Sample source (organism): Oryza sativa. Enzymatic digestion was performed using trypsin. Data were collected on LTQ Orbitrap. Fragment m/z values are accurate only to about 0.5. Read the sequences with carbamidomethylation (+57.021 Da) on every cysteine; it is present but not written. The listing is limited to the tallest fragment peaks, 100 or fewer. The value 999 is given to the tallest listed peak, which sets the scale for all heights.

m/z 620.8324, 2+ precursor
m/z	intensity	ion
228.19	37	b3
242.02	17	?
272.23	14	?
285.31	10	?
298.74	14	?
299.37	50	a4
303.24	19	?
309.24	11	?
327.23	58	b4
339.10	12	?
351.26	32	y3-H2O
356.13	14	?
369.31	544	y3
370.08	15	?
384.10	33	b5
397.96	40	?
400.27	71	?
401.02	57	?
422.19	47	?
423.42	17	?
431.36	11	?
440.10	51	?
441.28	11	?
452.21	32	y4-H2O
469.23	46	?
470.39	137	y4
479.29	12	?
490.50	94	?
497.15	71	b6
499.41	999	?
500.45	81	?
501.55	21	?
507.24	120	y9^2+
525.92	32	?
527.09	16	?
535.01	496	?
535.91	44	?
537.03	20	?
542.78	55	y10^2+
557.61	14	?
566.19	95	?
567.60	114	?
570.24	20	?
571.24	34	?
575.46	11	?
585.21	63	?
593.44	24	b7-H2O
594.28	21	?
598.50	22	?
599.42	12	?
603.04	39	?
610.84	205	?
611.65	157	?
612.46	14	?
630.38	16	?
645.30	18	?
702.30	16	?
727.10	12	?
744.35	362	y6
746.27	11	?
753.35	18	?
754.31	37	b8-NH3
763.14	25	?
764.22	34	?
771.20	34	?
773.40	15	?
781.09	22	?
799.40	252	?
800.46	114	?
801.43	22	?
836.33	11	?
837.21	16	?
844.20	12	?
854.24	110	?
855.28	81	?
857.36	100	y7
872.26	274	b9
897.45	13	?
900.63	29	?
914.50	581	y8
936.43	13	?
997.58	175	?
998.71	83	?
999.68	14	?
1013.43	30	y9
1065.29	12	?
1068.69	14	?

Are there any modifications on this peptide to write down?
No reportable modification.

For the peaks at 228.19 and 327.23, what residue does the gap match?
The distance between the peaks is 99.04, which fits the residue mass of valine (V), 99.07.

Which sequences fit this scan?
VGAVGINCTPPR
Confidence: very strong
Lower-ranked matches: none

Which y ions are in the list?
y3, y4, y6, y7, y8, y9 and y10.

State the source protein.
homocysteine S-methyltransferase (LOC_Os12g41390, Q2QME6), residues 241 to 252.

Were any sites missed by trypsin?
Missed cleavages: none.